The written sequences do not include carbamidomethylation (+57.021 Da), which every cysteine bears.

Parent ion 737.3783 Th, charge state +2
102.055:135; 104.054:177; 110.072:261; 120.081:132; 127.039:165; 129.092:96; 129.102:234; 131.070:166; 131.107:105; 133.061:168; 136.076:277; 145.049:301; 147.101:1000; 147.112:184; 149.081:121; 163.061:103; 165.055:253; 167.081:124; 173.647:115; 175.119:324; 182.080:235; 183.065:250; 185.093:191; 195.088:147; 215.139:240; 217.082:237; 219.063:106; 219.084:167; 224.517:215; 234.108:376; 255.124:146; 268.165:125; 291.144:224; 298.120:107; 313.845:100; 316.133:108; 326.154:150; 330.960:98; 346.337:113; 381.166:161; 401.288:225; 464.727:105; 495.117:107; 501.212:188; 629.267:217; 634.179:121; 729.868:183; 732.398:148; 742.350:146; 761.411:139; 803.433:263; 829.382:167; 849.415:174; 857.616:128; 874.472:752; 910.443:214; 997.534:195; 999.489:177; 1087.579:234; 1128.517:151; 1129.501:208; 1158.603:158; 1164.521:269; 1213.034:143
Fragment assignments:
y1 +R 175.119
y7 732.398
y8 +A 803.433
y9 +A 874.472
y11 +NV 1087.579
y12 +A 1158.603
b2 +PS 185.093
b3 +M 316.133
b5 +AN 501.212
b8 +VAA 742.350
b2-H2O 167.081
b3-H2O 298.120
immonium M 104.054
ID: PSMANVAAATGQLSR [99%]
Chemical formula: C60H104N20O21S; Intensity explained: 23%; Backbone bonds with an ion: 8 of 14; Protein: Dynein axonemal intermediate chain 4 (BOP5, Q5XPS1); Protein positions: 514-528; Organism: Chlamydomonas reinhardtii; Observed mass: 1472.742 Da; Order not fixed by the main ion series: P1-S2, A9-S14

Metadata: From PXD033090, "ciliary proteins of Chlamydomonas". The sample was prepared from Chlamydomonas reinhardtii. Sample conditions: strain: 21gr (CC-1690, mt+); genotype: wild type; material: cilia. Protein digestion was performed with trypsin. Data were collected with HCD fragmentation on Q Exactive HF.